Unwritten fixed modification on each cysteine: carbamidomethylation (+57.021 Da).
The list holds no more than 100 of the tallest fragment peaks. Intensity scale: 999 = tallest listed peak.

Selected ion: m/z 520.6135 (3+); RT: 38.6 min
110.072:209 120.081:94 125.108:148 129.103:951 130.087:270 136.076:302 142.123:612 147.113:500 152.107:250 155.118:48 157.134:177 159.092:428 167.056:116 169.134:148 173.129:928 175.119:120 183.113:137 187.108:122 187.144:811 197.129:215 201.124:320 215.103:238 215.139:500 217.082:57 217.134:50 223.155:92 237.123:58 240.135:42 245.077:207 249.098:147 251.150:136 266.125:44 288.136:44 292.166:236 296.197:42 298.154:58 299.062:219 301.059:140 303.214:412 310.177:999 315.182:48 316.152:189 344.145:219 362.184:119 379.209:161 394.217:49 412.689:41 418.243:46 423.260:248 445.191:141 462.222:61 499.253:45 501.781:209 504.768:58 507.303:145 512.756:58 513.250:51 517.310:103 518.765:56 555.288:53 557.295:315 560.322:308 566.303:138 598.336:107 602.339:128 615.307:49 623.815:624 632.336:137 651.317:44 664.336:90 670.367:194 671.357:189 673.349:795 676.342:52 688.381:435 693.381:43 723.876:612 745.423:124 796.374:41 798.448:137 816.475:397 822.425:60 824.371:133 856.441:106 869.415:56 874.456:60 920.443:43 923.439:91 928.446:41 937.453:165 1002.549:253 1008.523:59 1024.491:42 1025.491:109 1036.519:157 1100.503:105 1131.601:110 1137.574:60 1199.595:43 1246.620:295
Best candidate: LTVDEWKQHIYK
Probability: 99%
Modified residues: none | Explained intensity: 70% | Bond coverage: 11 of 11 | Protein match: Mitogen-activated protein kinase 13 (MAPK13, O15264) | Protein positions: 333-344
Peak labels: 110.072 = immonium H, 129.103 = y1-H2O, 130.087 = y1-NH3, 136.076 = immonium Y, 147.113 = y1, 159.092 = immonium W, 173.129 = int TV-CO, 183.113 = int TV-H2O, 187.108 = int VD-CO, 187.144 = a2, 197.129 = b2-H2O, 201.124 = int TV, 215.103 = int VD, 215.139 = b2, 217.082 = int DE-CO, 223.155 = int HI-CO, 245.077 = int DE, 251.150 = int HI, 266.125 = int QH, 292.166 = y2-H2O, 296.197 = b3-H2O, 310.177 = y2, 315.182 = int WK, 316.152 = int TVD, 344.145 = int VDE, 379.209 = int QHI, 394.217 = int KQH, 423.260 = y3, 445.191 = int TVDE, 501.781 = y7++, 507.303 = int KQHI, 557.295 = y8-H2O++, 560.322 = y4, 566.303 = y8++, 615.307 = y9-NH3++, 623.815 = y9++, 671.357 = y5-NH3, 673.349 = y10++, 688.381 = y5, 723.876 = y11++, 816.475 = y6, 1002.549 = y7, 1131.601 = y8, 1137.574 = b9, 1246.620 = y9

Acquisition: Source species: Homo sapiens. Digest: trypsin. The data were collected using HCD fragmentation.